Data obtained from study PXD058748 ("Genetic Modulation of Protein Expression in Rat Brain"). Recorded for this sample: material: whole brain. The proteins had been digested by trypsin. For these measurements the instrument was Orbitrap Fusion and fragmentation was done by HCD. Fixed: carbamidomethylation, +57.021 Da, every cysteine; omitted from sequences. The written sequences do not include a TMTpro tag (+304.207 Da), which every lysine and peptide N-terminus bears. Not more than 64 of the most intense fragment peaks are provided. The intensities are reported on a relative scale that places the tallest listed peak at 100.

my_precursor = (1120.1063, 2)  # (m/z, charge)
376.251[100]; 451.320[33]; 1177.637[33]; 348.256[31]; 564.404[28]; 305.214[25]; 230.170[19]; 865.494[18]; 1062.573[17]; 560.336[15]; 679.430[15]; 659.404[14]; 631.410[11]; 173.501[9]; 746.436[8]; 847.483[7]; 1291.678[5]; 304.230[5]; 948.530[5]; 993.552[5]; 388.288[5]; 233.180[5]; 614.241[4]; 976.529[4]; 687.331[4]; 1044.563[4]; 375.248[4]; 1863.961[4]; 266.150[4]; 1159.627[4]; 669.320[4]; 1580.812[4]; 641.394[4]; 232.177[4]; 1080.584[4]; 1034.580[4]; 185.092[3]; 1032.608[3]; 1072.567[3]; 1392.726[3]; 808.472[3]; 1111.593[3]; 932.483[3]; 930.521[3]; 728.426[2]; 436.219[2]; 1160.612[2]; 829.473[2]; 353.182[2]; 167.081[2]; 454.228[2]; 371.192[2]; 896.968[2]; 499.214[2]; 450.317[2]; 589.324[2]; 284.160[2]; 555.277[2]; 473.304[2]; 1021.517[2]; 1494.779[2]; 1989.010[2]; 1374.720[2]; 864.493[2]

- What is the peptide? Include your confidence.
  APSVSTTNPSQGEDLK
Posterior probability: 0.99

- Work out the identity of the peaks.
  y1 451.320 | y2 564.404 | y3 679.430 | y4 808.472 | y5 865.494 | y6 993.552 | y7 1080.584 | y8 1177.637 | y8++ 589.324 | y9 1291.678 | y10 1392.726 | y12 1580.812 | y15 1863.961 | y15++ 932.483 | b1 376.251 | b2 473.304 | b3 560.336 | b4 659.404 | b5 746.436 | b6 847.483 | b7 948.530 | b8 1062.573 | b9 1159.627 | b11 1374.720 | y6-NH3 976.529 | y8-NH3 1160.612 | b4-H2O 641.394 | b5-H2O 728.426 | b6-H2O 829.473 | b7-H2O 930.521 | b8-H2O 1044.563 | a1 348.256 | a4 631.410 | a8 1034.580 | prec-NH3++ 1111.593 | int PS-H2O 167.081 | int PS 185.092 | int PSV-H2O 266.150 | int PSV 284.160 | int PSVS 371.192 | int PSQGE 499.214 | int PSQGED 614.241 | cleaved tag 305.214

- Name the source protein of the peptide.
  Neural cell adhesion molecule 1 (Ncam1, A0A8I6ACD2), residues 1011 to 1026.

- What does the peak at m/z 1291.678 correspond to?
  The peak at m/z 1291.678 is y9: the last 9 residues (NPSQGEDLK), charge 1+.

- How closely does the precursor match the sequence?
  Theory gives m/z 1120.1067; the error is then -0.4 ppm.

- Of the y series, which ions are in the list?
  y1, y2, y3, y4, y5, y6, y7, y8, y9, y10, y12 and y15.